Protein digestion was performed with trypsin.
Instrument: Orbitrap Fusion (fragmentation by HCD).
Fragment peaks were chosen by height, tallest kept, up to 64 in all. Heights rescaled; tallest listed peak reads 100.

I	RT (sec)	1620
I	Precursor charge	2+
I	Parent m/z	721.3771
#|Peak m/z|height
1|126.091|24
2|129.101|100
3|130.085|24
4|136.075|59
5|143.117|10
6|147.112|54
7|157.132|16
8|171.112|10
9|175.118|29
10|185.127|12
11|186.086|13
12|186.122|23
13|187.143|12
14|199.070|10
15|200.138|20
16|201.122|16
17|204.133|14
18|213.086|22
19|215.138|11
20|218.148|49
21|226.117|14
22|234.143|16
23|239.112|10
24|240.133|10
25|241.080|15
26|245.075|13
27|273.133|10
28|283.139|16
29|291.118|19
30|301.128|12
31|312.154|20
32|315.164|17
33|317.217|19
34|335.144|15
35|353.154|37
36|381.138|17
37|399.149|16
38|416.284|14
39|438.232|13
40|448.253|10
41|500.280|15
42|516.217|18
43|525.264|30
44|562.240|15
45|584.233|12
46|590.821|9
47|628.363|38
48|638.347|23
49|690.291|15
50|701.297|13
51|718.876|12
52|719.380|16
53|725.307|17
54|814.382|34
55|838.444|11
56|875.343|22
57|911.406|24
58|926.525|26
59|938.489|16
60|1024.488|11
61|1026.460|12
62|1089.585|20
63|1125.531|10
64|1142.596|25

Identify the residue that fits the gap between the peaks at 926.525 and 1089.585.
The distance between the peaks is 163.060, which fits the residue mass of tyrosine (Y), 163.063.

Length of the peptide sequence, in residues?
13 residues in total.

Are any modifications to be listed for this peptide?
The answer is no.

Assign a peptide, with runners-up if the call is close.
NTHYANIPDVVAK
Assignment confidence: 99%

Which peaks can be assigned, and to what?
y1-H2O at 129.101, Y immonium at 136.075, y1 at 147.112, y2 at 218.148, y6 at 628.363, b3 at 353.154, b7 at 814.382, y9 at 926.525, y1-NH3 at 130.085, int(PDV) at 312.154, y10 at 1089.585, y2-H2O at 200.138, y3 at 317.217, b4 at 516.217, y2-NH3 at 201.122, b3-H2O at 335.144, y4 at 416.284, b6 at 701.297, b9 at 1026.460, b10 at 1125.531, b2-NH3 at 199.070

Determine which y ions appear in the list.
y1, y2, y3, y4, y6, y9 and y10.